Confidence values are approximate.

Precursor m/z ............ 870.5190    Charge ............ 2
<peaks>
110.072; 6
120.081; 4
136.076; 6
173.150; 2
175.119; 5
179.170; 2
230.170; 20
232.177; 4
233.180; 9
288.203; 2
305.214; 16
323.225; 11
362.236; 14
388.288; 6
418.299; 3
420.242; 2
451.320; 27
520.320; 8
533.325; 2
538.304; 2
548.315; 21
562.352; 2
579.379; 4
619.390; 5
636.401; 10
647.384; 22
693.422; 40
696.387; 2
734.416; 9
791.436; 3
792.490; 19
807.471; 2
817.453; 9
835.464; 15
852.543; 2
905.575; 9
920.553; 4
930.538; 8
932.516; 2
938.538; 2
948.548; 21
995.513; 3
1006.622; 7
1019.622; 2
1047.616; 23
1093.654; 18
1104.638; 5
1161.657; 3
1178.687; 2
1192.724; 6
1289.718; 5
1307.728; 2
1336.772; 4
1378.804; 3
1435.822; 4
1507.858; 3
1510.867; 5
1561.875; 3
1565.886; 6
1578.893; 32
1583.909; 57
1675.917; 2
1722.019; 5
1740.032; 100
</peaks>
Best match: [+304.2071]-GWVSTLVGGQK[+304.2071] (0.99)
Mods: a TMTpro tag on the N-terminus and a TMTpro tag on K11
Calculated monoisotopic mass: 1739.0227 Da
Cleavages seen: 10 of 10
Precursor neutral mass: 1739.023 Da
Peaks accounted for: parent 1740.032, y(4) 693.422, y(1) 451.320, b(7) 1047.616, b(3) 647.384, b(6) 948.548, b(2) 548.315, y(5) 792.490, y(8) 1093.654, whole tag 305.214, b(5) 835.464, b(1) 362.236, y(3) 636.401, y(6) 905.575, b(4) 734.416, b(5)-H2O 817.453, a(2) 520.320, b(6)-H2O 930.538, y(7) 1006.622, y(9) 1192.724, b(10) 1289.718, a(3) 619.390, b(8) 1104.638, a(6) 920.553, y(2) 579.379, b(9) 1161.657, y(10) 1378.804, a(7) 1019.622, a(5) 807.471, y(2)-NH3 562.352

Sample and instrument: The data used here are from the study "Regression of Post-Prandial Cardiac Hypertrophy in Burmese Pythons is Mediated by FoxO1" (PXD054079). In terms of species, the sample is from Python bivittatus. Recorded for this sample: material: heart ventricle tissue; mixed: pooled feeding timepoints (TMT multiplex). The enzyme used for digestion was trypsin. These spectra were measured on Q Exactive HF-X. Where isotope peaks gave a fragment's charge, it was converted to its singly charged m/z.